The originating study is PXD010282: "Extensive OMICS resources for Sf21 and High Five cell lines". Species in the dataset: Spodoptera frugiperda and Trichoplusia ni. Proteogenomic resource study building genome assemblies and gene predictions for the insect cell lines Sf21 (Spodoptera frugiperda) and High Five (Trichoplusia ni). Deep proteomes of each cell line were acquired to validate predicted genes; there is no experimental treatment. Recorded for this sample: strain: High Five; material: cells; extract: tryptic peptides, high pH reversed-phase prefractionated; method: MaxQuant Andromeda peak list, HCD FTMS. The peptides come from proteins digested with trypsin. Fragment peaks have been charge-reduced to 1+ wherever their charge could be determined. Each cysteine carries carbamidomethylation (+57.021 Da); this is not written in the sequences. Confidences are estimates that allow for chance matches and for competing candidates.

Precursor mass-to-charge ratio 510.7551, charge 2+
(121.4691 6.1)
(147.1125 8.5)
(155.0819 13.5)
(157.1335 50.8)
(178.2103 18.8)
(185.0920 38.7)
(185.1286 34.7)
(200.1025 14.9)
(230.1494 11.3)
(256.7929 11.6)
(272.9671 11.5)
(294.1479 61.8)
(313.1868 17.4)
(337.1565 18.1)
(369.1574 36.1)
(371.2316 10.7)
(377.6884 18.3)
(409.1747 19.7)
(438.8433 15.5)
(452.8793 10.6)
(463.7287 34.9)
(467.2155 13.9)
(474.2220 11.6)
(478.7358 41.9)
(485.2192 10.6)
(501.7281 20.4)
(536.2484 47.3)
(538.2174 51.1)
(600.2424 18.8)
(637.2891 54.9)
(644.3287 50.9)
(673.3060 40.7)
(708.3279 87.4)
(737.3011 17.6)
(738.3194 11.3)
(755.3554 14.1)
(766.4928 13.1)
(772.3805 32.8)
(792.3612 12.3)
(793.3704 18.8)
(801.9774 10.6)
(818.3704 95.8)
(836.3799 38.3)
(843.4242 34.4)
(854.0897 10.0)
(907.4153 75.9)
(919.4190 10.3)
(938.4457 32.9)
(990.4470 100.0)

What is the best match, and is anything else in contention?
IAQAVEDM[+15.9949]K
Estimated probability: 99%

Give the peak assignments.
147.11 (y1 +K); 294.15 (y2 +M[+15.9949]); 409.17 (y3 +D); 538.22 (y4 +E); 637.29 (y5 +V); 708.33 (y6 +A); 836.38 (y7 +Q); 907.42 (y8 +A); 185.13 (b2 +IA); 313.19 (b3 +Q); 230.15 (y2-CH4SO); 474.22 (y4-CH4SO); 644.33 (y6-CH4SO); 772.38 (y7-CH4SO); 818.37 (y7-H2O); 843.42 (y8-CH4SO); 157.13 (a2); 200.10 (internal AQ)

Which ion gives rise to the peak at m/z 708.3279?
Peak at m/z 708.3279, assigned y6: the last 6 residues (AVEDMK), charge 1+.

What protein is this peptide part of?
Testis-expressed protein 2 isoform X1 (LOC118264196, A0A9R0E8R1, Spodoptera frugiperda), residues 145 to 153 (not unique: other genes encoding it, 3).

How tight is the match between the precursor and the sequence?
The calculated m/z equals 510.7551; accordingly, the error equals -0.1 ppm.